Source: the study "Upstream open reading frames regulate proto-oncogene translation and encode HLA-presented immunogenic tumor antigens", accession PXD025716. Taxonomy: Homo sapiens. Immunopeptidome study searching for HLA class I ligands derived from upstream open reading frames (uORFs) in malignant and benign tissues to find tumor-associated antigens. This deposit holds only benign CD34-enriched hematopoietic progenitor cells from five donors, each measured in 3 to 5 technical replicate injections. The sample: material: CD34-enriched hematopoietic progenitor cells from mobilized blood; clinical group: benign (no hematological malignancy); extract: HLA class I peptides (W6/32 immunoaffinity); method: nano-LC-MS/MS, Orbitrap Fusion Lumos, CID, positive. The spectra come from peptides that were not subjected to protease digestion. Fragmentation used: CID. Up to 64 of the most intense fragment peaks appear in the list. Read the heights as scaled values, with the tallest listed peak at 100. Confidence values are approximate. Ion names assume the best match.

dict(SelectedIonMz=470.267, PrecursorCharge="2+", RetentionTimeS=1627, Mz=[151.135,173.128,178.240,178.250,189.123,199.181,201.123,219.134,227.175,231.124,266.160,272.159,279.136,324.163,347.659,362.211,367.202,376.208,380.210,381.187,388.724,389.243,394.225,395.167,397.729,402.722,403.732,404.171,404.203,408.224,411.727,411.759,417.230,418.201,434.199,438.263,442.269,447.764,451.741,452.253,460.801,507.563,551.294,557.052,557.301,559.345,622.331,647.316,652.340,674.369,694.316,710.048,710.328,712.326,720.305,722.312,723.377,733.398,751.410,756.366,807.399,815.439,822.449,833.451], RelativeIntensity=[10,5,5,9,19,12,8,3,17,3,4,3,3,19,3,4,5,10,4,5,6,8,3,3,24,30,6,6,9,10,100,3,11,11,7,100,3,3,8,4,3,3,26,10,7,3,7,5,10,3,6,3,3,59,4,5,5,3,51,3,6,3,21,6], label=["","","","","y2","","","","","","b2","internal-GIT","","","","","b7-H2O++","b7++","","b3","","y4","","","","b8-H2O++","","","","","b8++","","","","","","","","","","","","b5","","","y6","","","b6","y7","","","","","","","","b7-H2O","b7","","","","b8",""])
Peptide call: KHDGITVAV
Estimated probability: 0.99
Other possibilities: nothing close
Modified residues: none | Elemental formula: C41H70N12O13 | Monoisotopic mass: 938.5185 Da | Intensity explained: 40% | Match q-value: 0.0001 | Taxon: Homo sapiens | Precursor neutral mass: 938.519 Da